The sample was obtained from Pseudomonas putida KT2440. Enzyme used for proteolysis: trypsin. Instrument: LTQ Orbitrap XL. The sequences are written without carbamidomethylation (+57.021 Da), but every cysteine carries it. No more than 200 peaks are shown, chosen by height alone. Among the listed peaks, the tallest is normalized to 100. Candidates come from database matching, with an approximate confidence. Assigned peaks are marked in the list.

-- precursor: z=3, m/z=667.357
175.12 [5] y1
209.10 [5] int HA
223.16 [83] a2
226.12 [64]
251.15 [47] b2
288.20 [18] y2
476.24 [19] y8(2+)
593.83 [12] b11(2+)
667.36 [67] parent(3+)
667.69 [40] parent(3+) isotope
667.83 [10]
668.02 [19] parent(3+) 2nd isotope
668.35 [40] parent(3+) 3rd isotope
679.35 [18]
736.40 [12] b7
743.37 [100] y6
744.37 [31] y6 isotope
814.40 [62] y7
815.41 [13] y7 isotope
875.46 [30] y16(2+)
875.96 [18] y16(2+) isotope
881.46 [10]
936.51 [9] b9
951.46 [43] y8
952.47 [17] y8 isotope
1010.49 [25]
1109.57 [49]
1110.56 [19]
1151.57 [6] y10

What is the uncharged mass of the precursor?
In daltons, 1999.049, from (m/z − 1.00728) × 3.

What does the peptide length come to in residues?
Peptide length = 18 residues.

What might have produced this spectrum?
HIDVSLALSLHAPNDELR (confident)

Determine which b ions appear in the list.
b2, b7, b9 and b11.